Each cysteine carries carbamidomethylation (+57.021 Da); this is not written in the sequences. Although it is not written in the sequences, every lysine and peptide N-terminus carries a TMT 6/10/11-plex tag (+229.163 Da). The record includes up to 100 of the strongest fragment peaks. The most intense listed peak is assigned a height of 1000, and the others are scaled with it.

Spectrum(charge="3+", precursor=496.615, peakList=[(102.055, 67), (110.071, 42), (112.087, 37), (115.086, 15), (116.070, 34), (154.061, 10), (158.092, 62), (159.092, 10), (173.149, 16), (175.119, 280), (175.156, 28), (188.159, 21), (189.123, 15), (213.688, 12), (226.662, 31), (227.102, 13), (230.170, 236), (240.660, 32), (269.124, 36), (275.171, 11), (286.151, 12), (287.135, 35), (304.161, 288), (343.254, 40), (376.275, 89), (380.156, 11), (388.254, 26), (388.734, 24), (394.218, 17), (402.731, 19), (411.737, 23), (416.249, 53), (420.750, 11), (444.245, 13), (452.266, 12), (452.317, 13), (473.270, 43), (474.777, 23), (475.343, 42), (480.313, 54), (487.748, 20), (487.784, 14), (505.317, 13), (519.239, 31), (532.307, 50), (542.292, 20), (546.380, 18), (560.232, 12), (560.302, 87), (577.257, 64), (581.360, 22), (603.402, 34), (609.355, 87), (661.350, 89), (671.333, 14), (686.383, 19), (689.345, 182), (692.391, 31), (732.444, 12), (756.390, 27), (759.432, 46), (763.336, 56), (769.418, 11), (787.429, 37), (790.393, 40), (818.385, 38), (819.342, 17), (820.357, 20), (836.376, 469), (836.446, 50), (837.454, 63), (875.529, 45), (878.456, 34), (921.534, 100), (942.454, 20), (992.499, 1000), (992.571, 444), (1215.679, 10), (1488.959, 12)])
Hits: {"LHEM[+15.9949]EGAVK": "very likely"}
Modifications: oxidation on M4; Bond coverage: 8 of 8; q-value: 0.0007; Protein's organism: Homo sapiens; Measured neutral mass: 1486.823 Da
Interpreted peaks:
230.170	intact tag
376.275	y1
609.355	b3
102.055	imm E
480.313	b2
110.071	imm H
475.343	y2
343.254	b1
878.456	b6-64
603.402	y4
240.660	b2^2
692.391	b4-64
756.390	b4
581.360	a3
942.454	b6
546.380	y3
452.317	a2
732.444	y5

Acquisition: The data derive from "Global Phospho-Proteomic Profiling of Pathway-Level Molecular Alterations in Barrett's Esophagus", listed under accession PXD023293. Sample organism: Homo sapiens. The sample: material: esophageal biopsy; multiplexed: Barrett's esophagus, paired adjacent normal and non-Barrett's control biopsies. Proteins were cut into peptides with trypsin. These spectra were measured on Q Exactive HF-X. Where isotope peaks gave a fragment's charge, it was converted to its singly charged m/z.